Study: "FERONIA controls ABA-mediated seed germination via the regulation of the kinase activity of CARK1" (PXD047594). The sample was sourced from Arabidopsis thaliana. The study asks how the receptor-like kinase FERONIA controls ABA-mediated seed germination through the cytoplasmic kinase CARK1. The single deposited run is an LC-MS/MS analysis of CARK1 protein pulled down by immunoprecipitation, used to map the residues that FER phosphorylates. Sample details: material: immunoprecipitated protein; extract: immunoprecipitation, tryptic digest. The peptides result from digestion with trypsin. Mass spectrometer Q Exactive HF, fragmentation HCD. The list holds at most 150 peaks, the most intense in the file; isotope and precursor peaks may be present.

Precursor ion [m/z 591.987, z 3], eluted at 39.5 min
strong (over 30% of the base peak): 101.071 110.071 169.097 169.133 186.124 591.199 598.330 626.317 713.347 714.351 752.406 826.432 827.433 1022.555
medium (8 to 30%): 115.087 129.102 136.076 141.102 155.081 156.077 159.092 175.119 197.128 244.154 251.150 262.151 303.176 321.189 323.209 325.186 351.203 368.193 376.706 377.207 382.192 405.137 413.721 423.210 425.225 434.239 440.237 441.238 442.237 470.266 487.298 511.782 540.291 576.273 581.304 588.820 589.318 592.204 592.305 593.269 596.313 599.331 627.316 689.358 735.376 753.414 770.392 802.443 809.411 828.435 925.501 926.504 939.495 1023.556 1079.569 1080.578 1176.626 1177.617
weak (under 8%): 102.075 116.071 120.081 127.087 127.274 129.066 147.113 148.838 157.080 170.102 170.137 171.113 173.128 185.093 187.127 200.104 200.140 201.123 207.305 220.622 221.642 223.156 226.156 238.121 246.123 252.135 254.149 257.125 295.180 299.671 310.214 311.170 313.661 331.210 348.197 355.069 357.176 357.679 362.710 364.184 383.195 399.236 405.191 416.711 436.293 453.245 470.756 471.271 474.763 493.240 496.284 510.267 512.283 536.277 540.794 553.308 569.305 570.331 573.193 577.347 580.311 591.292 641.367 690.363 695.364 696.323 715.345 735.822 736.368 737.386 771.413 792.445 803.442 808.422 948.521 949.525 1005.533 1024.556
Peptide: GVK(+57.02)GAQPGPVLSWHQR - 60%; or (+57.02)-GVKGAQPGPVLSWHQR - 10%
The fragments leave the site open.
Fragment assignments, assuming the first: 175.119 y1 | 303.176 y2 | 440.237 y3 | 220.622 y3++ | 626.317 y4 | 313.661 y4++ | 713.347 y5 | 357.176 y5++ | 826.432 y6 | 413.721 y6++ | 925.501 y7 | 1022.555 y8 | 511.782 y8++ | 1079.569 y9 | 540.291 y9++ | 1176.626 y10 | 588.820 y10++ | 399.236 b4 | 470.266 b5 | 598.330 b6 | 299.671 b6++ | 348.197 b7++ | 752.406 b8 | 376.706 b8++ | 948.521 b10 | 474.763 b10++ | 423.210 y3-NH3 | 696.323 y5-NH3 | 808.422 y6-H2O | 809.411 y6-NH3 | 1005.533 y8-NH3 | 325.186 b3-NH3 | 453.245 b5-NH3 | 581.304 b6-NH3 | 735.376 b8-NH3 | 368.193 b8-NH3++ | 129.102 a2 | 127.087 int. PG-CO | 129.066 int. GA | 155.081 int. PG | 169.133 int. PV-CO | 173.128 int. LS-CO | 197.128 int. PV | 200.104 int. AQ | 201.123 int. LS | 252.135 int. PGP | 254.149 int. GPV | 257.125 int. GAQ | 310.214 int. PVL | 351.203 int. PGPV | 101.071 immonium Q | 110.071 immonium H | 159.092 immonium W | 102.075 immonium Q isotope | 170.137 int. PV-CO isotope | 357.679 y5++ isotope | 377.207 b8++ isotope | 441.238 y3 isotope | 471.271 b5 isotope | 512.283 y8++ isotope | 540.794 y9++ isotope | 589.318 y10++ isotope | 599.331 b6 isotope | 627.316 y4 isotope | 714.351 y5 isotope | 753.414 b8 isotope | 827.433 y6 isotope | 828.435 y6 2nd isotope | 926.504 y7 isotope | 949.525 b10 isotope | 1023.556 y8 isotope | 1024.556 y8 2nd isotope | 1080.578 y9 isotope